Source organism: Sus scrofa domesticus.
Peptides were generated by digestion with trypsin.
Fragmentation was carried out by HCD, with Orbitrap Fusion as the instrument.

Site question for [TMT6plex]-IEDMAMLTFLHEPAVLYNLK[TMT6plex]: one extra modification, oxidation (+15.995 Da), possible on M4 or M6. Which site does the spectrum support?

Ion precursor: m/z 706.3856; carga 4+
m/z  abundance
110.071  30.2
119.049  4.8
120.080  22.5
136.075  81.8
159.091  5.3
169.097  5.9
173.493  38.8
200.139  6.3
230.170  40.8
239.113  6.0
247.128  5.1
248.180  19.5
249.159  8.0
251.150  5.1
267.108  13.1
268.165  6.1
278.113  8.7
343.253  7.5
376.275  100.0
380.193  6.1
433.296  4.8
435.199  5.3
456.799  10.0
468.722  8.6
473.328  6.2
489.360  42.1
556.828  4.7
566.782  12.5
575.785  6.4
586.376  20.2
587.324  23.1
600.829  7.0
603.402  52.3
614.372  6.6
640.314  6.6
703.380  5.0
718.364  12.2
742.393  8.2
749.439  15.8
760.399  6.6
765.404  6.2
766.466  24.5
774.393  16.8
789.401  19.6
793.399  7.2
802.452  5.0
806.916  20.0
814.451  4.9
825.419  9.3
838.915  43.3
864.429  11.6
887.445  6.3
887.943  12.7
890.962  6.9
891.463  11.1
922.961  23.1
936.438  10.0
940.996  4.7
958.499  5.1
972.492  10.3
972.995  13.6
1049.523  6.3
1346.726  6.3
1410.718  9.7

Site: M6. Peptide: [TMT6plex]-IEDMAM[Oxidation]LTFLHEPAVLYNLK[TMT6plex]. There is a fit between b4+ at 718.364 and b5+ at 789.401 and M6, and none between b4+ at 718.364 and b5+ at 789.401 and M4.

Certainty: very high
Explained peaks:
y1+	376.275
Y immonium	136.075
y3+	603.402
b12++	838.915
y2+	489.360
whole tag	230.170
H immonium	110.071
y4+	766.466
b3+	587.324
b14++	922.961
F immonium	120.080
y3-NH3+	586.376
b5+	789.401
b11++	774.393
y4-NH3+	749.439
b15++ isotope	972.995
int HE	267.108
b13++ isotope	887.943
b4+	718.364
b15++	972.492
b6+	936.438
b10+	1410.718
int YN	278.113
b1+	343.253
b10-CH4SO+	1346.726
b7+	1049.523
b13++	887.445
int LHE	380.193
int PAV	268.165
int HE-CO	239.113
int PA	169.097
int HEPA	435.199
int LH	251.150